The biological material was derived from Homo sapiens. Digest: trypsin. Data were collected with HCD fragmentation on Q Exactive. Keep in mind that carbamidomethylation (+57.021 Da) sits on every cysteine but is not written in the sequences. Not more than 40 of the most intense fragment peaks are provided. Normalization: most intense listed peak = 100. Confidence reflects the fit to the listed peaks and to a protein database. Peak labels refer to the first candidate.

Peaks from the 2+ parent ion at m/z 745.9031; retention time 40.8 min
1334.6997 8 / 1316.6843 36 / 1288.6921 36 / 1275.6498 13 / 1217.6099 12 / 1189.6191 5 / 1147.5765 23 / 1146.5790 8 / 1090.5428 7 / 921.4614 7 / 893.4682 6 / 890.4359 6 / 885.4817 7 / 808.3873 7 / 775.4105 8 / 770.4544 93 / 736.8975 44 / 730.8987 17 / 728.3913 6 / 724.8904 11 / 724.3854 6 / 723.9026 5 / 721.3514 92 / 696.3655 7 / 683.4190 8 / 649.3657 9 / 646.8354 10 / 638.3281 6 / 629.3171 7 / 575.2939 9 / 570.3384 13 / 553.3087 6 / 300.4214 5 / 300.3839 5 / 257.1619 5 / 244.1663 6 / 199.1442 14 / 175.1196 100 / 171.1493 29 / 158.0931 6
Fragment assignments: y1-NH3 (158.0931), a2 (171.1493), y1 (175.1196), b2 (199.1442), y2-NH3 (257.1619), y5-NH3 (553.3087), y5 (570.3384), y12-NH3 2+ (638.3281), y12 2+ (646.8354), y6 (683.4190), y13 2+ (696.3655), b7 (721.3514), precursor-H2O 2+ (736.8975), y7 (770.4544), b8 (808.3873), y8-NH3 (890.4359), a9 (893.4682), b9 (921.4614), y10-NH3 (1090.5428), b11 (1146.5790), y11-NH3 (1147.5765), a12 (1189.6191), b12 (1217.6099), y12-NH3 (1275.6498), a13 (1288.6921), b13 (1316.6843)
Sequence: VVQGSLDSLPQAVR plus a sodium ion in place of a proton (+21.982 Da), site not determined - fairly confident
From protein: Phosphoenolpyruvate carboxykinase, cytosolic [GTP] (PCK1, P35558) | Measured neutral mass: 1489.792 Da